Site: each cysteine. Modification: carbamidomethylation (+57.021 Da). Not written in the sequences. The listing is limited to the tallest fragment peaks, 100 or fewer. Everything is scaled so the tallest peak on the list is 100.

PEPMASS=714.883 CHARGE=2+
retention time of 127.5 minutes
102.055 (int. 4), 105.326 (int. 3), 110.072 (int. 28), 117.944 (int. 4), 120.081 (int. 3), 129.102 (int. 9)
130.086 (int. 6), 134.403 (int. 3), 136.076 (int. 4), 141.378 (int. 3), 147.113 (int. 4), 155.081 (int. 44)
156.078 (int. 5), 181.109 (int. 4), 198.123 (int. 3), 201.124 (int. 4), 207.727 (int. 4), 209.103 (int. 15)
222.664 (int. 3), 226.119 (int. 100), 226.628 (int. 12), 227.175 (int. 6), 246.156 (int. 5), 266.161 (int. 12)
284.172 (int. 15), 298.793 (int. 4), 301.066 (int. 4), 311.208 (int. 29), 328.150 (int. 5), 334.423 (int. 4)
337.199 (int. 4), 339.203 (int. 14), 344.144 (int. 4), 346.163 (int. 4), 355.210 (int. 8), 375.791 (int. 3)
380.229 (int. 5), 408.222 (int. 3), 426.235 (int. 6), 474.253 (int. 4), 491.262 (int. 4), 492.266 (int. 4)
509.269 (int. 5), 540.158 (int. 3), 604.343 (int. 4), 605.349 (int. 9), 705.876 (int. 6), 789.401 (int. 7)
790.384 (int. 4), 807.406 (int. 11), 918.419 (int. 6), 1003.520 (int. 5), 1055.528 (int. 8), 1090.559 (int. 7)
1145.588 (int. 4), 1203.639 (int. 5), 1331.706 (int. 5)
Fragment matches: y1 +K (147.113) | y8 (1003.520) | y9 +S (1090.559) | y10 +L (1203.639) | b2 +QP (226.119) | b3 +L (339.203) | b4 +S (426.235) | y1-H2O (129.102) | y1-NH3 (130.086) | b4-H2O (408.222) | a2 (198.123) | a3 (311.208) | p-H2O++ (705.876) | internal LS (201.124) | imm. H (110.072) | imm. Y (136.076)
Rank 1: QPLSVSDRHVYK - favoured, 75%; or PQLSVSDRHVYK - outside chance, 10%
Observed mass: 1427.751 Da

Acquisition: Taxonomy: Rattus norvegicus. Conditions of this sample: strain: Wistar; material: cerebrospinal fluid extracellular vesicles; extract: size-exclusion EV isolation, RIPA lysis, tryptic digest. Peptides were produced with trypsin as the protease. These spectra were measured on Q Exactive HF-X.